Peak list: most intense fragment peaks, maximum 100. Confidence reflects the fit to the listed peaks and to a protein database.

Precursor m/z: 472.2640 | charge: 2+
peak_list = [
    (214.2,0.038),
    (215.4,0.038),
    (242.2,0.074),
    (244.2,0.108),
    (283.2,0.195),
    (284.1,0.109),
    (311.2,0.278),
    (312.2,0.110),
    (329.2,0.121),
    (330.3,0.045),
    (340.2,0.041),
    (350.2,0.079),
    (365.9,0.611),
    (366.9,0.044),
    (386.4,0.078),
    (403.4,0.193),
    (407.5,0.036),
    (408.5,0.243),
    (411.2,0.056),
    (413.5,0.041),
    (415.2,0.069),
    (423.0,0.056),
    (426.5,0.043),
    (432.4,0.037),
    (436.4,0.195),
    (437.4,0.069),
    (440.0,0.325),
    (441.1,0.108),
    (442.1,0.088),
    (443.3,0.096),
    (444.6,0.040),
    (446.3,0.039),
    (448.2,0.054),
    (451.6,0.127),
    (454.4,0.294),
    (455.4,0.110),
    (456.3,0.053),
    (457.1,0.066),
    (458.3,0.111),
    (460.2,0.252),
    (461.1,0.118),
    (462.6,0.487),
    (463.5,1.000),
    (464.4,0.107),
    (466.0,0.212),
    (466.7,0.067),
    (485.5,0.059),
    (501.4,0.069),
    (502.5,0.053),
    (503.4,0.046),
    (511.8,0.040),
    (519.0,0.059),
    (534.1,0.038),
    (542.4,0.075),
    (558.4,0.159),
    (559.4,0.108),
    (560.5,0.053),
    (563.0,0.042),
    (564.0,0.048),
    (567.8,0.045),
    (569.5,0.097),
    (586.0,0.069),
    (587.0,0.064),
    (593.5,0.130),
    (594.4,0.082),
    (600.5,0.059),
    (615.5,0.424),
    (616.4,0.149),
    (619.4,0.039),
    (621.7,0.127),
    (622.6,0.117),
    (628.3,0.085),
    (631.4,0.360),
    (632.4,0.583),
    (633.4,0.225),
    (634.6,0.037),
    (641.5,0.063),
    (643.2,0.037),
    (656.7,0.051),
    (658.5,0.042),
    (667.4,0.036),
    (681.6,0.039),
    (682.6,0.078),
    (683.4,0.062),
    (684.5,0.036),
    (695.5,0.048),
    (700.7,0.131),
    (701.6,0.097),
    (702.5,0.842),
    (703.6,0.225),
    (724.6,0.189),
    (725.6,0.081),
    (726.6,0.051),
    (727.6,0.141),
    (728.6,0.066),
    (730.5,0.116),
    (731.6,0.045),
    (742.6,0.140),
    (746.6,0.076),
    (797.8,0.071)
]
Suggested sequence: AGISGGGSLPK
Confidence: confident
Mods: none
Chemical formula: C40H70N12O14
Calculated monoisotopic mass: 942.5134 Da
Error: +0.0 ppm
Cleavages seen: 6 of 10
Order not fixed by the main ion series: A1-G2, G7-L9, P10-K11
Explained peaks: a3+ = 214.2, b3+ = 242.2, y2+ = 244.2, b4-H2O+ = 311.2, b4+ = 329.2, b5+ = 386.4, y9++ = 408.5, b6+ = 443.3, parent-H2O++ = 463.5, y5+ = 501.4, y6+ = 558.4, y7+ = 615.5, y7+ 13C = 616.4, b9-H2O+ = 682.6, b9+ = 700.7, y8+ = 702.5, y8+ 13C = 703.6

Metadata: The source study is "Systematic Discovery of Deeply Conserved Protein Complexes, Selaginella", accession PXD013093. In terms of species, the sample is from Selaginella moellendorffii. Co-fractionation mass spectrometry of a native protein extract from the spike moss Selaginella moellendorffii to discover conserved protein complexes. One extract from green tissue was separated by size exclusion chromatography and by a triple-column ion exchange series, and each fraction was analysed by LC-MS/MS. The sample: run type: fraction series; material: green tissue; extract: native protein extract, size exclusion chromatography; fraction: SEC fraction 12. The digest was prepared with trypsin. The experiment used Orbitrap Fusion Lumos as its mass spectrometer. Fragment masses are of low resolution, good to about 0.5 m/z.